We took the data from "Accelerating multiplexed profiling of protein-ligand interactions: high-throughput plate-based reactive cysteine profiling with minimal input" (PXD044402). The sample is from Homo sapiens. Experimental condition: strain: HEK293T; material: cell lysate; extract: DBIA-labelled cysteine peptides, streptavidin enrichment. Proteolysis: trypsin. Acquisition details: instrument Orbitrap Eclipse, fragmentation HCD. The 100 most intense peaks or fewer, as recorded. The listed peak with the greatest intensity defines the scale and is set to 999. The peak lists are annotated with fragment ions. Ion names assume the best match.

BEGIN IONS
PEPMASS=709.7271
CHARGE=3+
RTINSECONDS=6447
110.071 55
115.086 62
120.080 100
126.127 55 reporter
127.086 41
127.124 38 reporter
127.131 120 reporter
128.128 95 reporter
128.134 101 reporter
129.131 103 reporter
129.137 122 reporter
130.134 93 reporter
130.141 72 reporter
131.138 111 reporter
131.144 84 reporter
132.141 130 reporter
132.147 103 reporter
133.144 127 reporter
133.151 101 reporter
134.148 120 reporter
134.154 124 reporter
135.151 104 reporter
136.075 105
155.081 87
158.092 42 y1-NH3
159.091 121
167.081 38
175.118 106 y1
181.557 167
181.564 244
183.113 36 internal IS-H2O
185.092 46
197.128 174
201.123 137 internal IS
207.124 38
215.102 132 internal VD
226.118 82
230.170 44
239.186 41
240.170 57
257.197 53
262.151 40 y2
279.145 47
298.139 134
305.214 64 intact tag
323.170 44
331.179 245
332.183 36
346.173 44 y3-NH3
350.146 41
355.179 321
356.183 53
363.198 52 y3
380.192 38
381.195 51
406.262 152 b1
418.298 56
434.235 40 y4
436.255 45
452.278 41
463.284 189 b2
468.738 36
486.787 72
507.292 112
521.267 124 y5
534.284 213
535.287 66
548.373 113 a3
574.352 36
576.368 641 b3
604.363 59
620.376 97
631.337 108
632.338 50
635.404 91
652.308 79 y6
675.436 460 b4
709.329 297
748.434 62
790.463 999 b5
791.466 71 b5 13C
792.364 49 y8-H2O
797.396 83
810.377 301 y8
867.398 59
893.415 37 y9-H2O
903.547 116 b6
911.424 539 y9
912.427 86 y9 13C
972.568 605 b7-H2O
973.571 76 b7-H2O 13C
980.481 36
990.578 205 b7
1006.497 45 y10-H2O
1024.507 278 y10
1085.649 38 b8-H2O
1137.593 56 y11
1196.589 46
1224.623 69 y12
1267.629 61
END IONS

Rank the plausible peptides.
[TMTpro]-TGIVDISILTTGMSATSR
Match probability: 99%

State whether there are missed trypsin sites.
Missed cleavages: none.

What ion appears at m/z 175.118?
The peak at m/z 175.118 is the ion y1, which here means the last residue (R), charge 1+.